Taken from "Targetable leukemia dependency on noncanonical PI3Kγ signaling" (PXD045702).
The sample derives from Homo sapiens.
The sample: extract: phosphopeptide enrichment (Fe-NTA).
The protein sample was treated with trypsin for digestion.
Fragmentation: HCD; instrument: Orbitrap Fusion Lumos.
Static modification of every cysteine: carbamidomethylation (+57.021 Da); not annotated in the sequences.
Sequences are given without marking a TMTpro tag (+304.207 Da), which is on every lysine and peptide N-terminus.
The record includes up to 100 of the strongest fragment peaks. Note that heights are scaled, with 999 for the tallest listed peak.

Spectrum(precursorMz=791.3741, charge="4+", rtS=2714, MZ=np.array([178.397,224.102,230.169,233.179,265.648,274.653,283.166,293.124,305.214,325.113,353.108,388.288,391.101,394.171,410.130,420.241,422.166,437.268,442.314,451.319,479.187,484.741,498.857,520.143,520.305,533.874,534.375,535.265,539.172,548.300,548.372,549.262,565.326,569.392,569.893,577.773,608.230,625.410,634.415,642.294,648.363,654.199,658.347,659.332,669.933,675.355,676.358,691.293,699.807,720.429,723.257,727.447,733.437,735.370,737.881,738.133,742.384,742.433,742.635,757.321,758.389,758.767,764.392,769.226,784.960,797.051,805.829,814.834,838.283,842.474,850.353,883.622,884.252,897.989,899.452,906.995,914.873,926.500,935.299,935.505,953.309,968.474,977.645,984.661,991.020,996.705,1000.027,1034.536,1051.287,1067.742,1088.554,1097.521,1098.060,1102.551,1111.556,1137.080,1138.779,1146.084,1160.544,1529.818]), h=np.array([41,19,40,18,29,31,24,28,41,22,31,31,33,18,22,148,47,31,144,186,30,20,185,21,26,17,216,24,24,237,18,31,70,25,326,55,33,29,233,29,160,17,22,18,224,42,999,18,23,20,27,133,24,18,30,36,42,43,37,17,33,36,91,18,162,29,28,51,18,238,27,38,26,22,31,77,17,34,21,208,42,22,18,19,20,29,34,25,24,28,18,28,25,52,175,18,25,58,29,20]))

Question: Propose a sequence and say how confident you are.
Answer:
- DQQPS[+79.9663]GS[+79.9663]EGEDDDAEAALKK (99%)

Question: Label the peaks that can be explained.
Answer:
305.214	intact tag
420.241	b1
442.314	y2 2+
451.319	y1
498.857	y3 2+
520.305	a2
534.375	y4 2+
548.300	b2
569.893	y5 2+
625.410	y6-H2O 2+
634.415	y6 2+
648.363	a3
658.347	b3-H2O
659.332	b3-NH3
669.933	y7 2+
676.358	b3
727.447	y8 2+
784.960	y9 2+
842.474	y10 2+
883.622	y2
897.989	y11-H2O 2+
899.452	b6-H3PO4
906.995	y11 2+
926.500	y12-H2O 2+
935.505	y12 2+
991.020	y13-H2O 2+
996.705	y3
1000.027	y13 2+
1034.536	y14-H3PO4 2+
1067.742	y4
1138.779	y5

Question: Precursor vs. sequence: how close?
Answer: m/z calculated: 791.3729. Resulting error: +1.5 ppm.